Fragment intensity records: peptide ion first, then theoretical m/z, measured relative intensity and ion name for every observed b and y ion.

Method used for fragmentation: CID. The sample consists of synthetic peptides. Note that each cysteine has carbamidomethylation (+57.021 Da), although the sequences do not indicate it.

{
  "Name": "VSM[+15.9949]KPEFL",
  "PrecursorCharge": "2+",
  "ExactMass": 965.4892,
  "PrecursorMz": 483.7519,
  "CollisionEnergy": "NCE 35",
  "mz": [187.108, 279.170, 280.149, 334.143, 390.702, 408.213, 418.205, 434.218, 462.238, 505.266, 559.291, 633.361, 688.333, 780.396, 835.402, 867.428],
  "relInt": [25, 30, 3, 5, 24, 2, 100, 87, 16, 19, 1, 38, 38, 82, 56, 45],
  "annotation": ["b2", "y2", "b5++", "b3", "y6++", "y3", "b7++", "y7++", "b4", "y4", "b5", "y5", "b6", "y6", "b7", "y7"]
}

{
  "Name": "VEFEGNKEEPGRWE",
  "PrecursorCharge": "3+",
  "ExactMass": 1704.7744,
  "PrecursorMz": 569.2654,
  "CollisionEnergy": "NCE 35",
  "mz": [229.118, 322.661, 334.140, 376.187, 387.182, 467.219, 490.241, 505.229, 515.751, 531.741, 547.262, 580.267, 601.283, 644.315, 665.805, 676.294, 686.828, 739.339, 773.358, 779.868, 804.389, 902.400, 933.431, 1062.474],
  "relInt": [16, 27, 1, 2, 2, 8, 1, 4, 3, 34, 9, 1, 11, 41, 12, 2, 2, 100, 4, 15, 16, 2, 3, 10],
  "annotation": ["b2", "y5++", "y2", "b3", "y6++", "b8++", "y3", "b4", "y8++", "b9++", "y4", "b10++", "y10++", "y5", "y11++", "b6", "b12++", "y12++", "y6", "b13++", "b7", "y7", "b8", "b9"]
}

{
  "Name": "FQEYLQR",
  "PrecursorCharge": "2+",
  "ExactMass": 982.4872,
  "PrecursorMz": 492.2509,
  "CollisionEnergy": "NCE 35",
  "mz": [175.119, 276.134, 303.178, 405.177, 416.262, 418.717, 568.240, 579.325, 681.324, 708.367, 809.383, 836.426],
  "relInt": [5, 36, 6, 11, 9, 6, 4, 23, 3, 100, 5, 4],
  "annotation": ["y1", "b2", "y2", "b3", "y3", "y6++", "b4", "y4", "b5", "y5", "b6", "y6"]
}

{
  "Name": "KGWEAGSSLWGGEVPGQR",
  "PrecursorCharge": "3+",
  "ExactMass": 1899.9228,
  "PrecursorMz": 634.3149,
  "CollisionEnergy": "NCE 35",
  "mz": [229.130, 278.664, 286.645, 315.156, 343.185, 358.672, 360.199, 371.696, 400.206, 457.252, 458.730, 493.246, 501.246, 549.788, 551.769, 556.320, 572.283, 580.280, 593.304, 608.791, 629.304, 673.312, 685.363, 700.849, 716.336, 722.846, 742.384, 771.373, 799.406, 803.368, 858.410, 863.913, 916.452, 985.485, 1102.532, 1159.553, 1345.617, 1444.686],
  "relInt": [9, 2, 4, 2, 4, 2, 2, 2, 5, 100, 18, 20, 6, 2, 26, 20, 4, 20, 2, 7, 2, 43, 8, 3, 3, 91, 17, 2, 28, 4, 1, 4, 16, 4, 7, 2, 1, 4],
  "annotation": ["y4++", "y5++", "b5++", "b6++", "y6++", "b7++", "y3", "y7++", "y8++", "y4", "b9++", "y9++", "b4", "y10++", "b10++", "y5", "b5", "b11++", "y11++", "b12++", "b6", "b13++", "y6", "y14++", "b7", "b14++", "y7", "b15++", "y8", "b8", "y16++", "b17++", "b9", "y9", "b10", "b11", "b13", "b14"]
}

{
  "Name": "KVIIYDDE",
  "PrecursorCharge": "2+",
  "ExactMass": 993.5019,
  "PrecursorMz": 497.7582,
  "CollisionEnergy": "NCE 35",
  "mz": [148.060, 228.171, 263.087, 341.255, 366.718, 378.114, 424.232, 454.339, 541.178, 617.402, 654.262, 732.429, 767.346, 847.456],
  "relInt": [5, 5, 14, 47, 2, 33, 6, 100, 83, 62, 59, 20, 9, 27],
  "annotation": ["y1", "b2", "y2", "b3", "b6++", "y3", "b7++", "b4", "y4", "b5", "y5", "b6", "y6", "b7"]
}

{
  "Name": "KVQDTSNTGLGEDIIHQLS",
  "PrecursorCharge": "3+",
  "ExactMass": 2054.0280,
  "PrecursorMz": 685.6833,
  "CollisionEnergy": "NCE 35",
  "mz": [356.229, 466.228, 471.256, 484.251, 506.259, 522.770, 551.280, 562.801, 572.304, 591.312, 597.336, 615.802, 641.836, 659.336, 673.315, 710.420, 729.857, 773.379, 786.399, 792.897, 825.446, 854.929, 874.427, 914.440, 918.958, 931.448, 954.489, 963.974, 975.500, 1011.511, 1044.532, 1101.553],
  "relInt": [1, 5, 2, 7, 2, 10, 3, 3, 2, 2, 7, 6, 26, 3, 14, 2, 13, 2, 16, 2, 5, 16, 3, 2, 100, 5, 3, 3, 22, 4, 3, 1],
  "annotation": ["b3", "b9++", "b4", "y4", "y9++", "b10++", "b11++", "y10++", "b5", "y11++", "y5", "b12++", "y12++", "b6", "b13++", "y6", "b14++", "b7", "b15++", "y15++", "y7", "b16++", "b8", "y17++", "b17++", "b9", "y8", "y18++", "b18++", "y9", "b10", "b11"]
}

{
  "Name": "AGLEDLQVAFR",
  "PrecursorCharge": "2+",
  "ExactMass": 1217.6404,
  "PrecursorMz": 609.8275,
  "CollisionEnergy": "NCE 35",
  "mz": [175.119, 242.150, 322.187, 371.193, 393.224, 486.219, 489.256, 492.293, 545.798, 574.309, 599.304, 620.352, 727.362, 733.436, 826.430, 848.462, 897.468, 977.505, 1044.536, 1090.589],
  "relInt": [4, 12, 84, 16, 100, 23, 5, 76, 27, 7, 32, 82, 39, 40, 59, 81, 61, 49, 22, 1],
  "annotation": ["y1", "b3", "y2", "b4", "y3", "b5", "y8++", "y4", "y9++", "y10++", "b6", "y5", "b7", "y6", "b8", "y7", "b9", "y8", "b10", "y9"]
}

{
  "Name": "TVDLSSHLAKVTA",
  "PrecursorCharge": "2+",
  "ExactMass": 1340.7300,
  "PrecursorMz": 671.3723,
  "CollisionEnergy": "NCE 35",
  "mz": [201.123, 316.150, 418.266, 462.743, 489.303, 513.801, 526.790, 571.314, 576.325, 602.387, 603.298, 626.848, 739.446, 740.357, 826.478, 853.441, 913.510, 924.479, 1026.594, 1052.573, 1141.621, 1151.642],
  "relInt": [1, 4, 3, 3, 3, 100, 3, 7, 29, 2, 1, 42, 2, 2, 3, 5, 3, 13, 18, 8, 3, 3],
  "annotation": ["b2", "b3", "y4", "b9++", "y5", "y10++", "b10++", "y11++", "b11++", "y6", "b6", "b12++", "y7", "b7", "y8", "b8", "y9", "b9", "y10", "b10", "y11", "b11"]
}

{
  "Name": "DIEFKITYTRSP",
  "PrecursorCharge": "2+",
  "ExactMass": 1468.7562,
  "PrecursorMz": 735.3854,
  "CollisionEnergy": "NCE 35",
  "mz": [229.118, 358.161, 359.204, 460.251, 483.274, 505.229, 556.809, 621.330, 623.315, 633.324, 634.338, 677.854, 724.362, 746.408, 837.446, 847.456, 965.541, 1010.519, 1111.567, 1112.610, 1241.652, 1267.668, 1354.737],
  "relInt": [7, 19, 7, 17, 5, 16, 18, 15, 29, 5, 18, 53, 71, 22, 100, 10, 32, 4, 2, 15, 5, 2, 1],
  "annotation": ["b2", "b3", "y3", "y4", "y8++", "b4", "y9++", "y10++", "y5", "b5", "b10++", "b11++", "y6", "b6", "y7", "b7", "y8", "b8", "b9", "y9", "y10", "b10", "y11"]
}

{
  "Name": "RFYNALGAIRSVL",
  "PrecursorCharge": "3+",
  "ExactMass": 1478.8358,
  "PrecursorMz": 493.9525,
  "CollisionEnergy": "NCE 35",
  "mz": [326.664, 329.716, 358.227, 383.206, 411.716, 414.769, 447.235, 450.287, 474.303, 503.777, 581.283, 587.388, 588.840, 625.344, 652.320, 658.425, 674.878, 715.446, 765.404, 822.426, 893.463],
  "relInt": [3, 2, 4, 12, 6, 4, 13, 31, 6, 2, 5, 8, 3, 7, 13, 2, 100, 16, 4, 2, 1],
  "annotation": ["b5++", "y6++", "y7++", "b6++", "b7++", "y8++", "b8++", "y9++", "y4", "b9++", "b4", "y5", "y11++", "b11++", "b5", "y6", "b12++", "y7", "b6", "b7", "b8"]
}

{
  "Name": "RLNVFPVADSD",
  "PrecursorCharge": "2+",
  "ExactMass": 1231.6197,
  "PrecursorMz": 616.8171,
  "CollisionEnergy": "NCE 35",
  "mz": [221.077, 270.192, 336.104, 364.216, 384.235, 407.141, 413.750, 449.269, 483.304, 506.209, 506.782, 550.298, 603.262, 630.372, 727.425, 750.330, 826.493, 849.399, 897.531, 1012.557, 1099.589],
  "relInt": [7, 1, 5, 2, 2, 5, 2, 6, 42, 8, 8, 100, 38, 60, 3, 18, 26, 2, 19, 14, 1],
  "annotation": ["y2", "b2", "y3", "b6++", "b3", "y4", "b7++", "b8++", "b4", "y5", "b9++", "b10++", "y6", "b5", "b6", "y7", "b7", "y8", "b8", "b9", "b10"]
}

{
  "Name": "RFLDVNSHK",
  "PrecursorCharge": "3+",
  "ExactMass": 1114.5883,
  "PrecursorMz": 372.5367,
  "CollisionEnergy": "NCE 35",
  "mz": [147.113, 243.127, 266.648, 284.172, 292.661, 304.177, 316.182, 350.175, 416.719, 417.261, 480.251, 485.247, 532.288, 584.315, 631.356],
  "relInt": [2, 6, 2, 14, 100, 5, 3, 3, 1, 7, 1, 27, 77, 3, 7],
  "annotation": ["y1", "y4++", "b4++", "y2", "y5++", "b2", "b5++", "y6++", "b7++", "b3", "y8++", "y4", "b4", "y5", "b5"]
}

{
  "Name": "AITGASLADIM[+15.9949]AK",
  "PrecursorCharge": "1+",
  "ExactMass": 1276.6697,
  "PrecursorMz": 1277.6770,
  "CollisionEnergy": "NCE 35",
  "mz": [365.185, 414.235, 478.269, 501.267, 593.296, 614.351, 664.333, 685.388, 777.417, 800.415, 864.450, 913.499, 935.487, 992.508, 1060.534, 1093.556, 1131.571, 1206.640],
  "relInt": [3, 33, 47, 6, 29, 18, 33, 23, 11, 100, 33, 85, 7, 26, 24, 51, 30, 1],
  "annotation": ["y3", "b5", "y4", "b6", "y5", "b7", "y6", "b8", "y7", "b9", "y8", "b10", "y9", "y10", "b11", "y11", "b12", "y12"]
}